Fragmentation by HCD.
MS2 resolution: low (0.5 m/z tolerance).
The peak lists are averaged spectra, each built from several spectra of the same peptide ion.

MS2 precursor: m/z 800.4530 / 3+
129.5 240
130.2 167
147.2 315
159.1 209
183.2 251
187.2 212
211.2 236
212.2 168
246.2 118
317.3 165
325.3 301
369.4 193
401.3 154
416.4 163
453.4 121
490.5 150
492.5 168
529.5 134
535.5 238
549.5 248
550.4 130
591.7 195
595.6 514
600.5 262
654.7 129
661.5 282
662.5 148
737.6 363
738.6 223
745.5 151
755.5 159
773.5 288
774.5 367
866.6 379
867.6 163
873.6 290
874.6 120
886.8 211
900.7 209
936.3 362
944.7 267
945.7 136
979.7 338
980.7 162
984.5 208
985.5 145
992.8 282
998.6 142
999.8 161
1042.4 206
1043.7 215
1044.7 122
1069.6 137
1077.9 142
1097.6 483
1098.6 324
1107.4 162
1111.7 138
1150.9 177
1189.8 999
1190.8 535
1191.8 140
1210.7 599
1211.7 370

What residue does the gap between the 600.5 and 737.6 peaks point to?
Gap 137.1: histidine (H), residue mass 137.1.

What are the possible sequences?
VSSQFSHPNLLPLLEHAIVAVK (secure, 99%)

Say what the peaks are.
y1-NH3 130.2, y1 147.2, a2 or y3(2+) 159.1, b2 187.2, y2 246.2, y3 317.3, y7(2+) 369.4, y4 416.4, y9(2+) 490.5, y5 529.5, b10(2+) or b5 549.5, y11(2+) 595.6, y6 600.5, b12(2+) 654.7, y7 737.6, y7+i 738.6, a7 745.5, b7-H2O 755.5, b7 773.5, y8 866.6, y8+i 867.6, y16-H2O(2+) 873.6, b16(2+) 900.7, b17(2+) 936.3, y9 979.7, y9+i 980.7, b9 984.5, b9+i 985.5, b18(2+) 992.8, y18(2+) 999.8, b19(2+) 1042.4, a10 1069.6, b20(2+) 1077.9, b10 1097.6, b10+i 1098.6, y20(2+) 1107.4, y21(2+) 1150.9, y11 1189.8, y11+i 1190.8, b11 1210.7, b11+i 1211.7

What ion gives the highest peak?
Peak m/z 1189.8 -> y11: the last 11 residues (PLLEHAIVAVK), charge 1+.

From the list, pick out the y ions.
y1, y2, y3, y4, y5, y6, y7, y8, y9, y11, y18, y20 and y21.

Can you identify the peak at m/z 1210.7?
Identity of m/z 1210.7: b11 - the first 11 residues (VSSQFSHPNLL), charge 1+.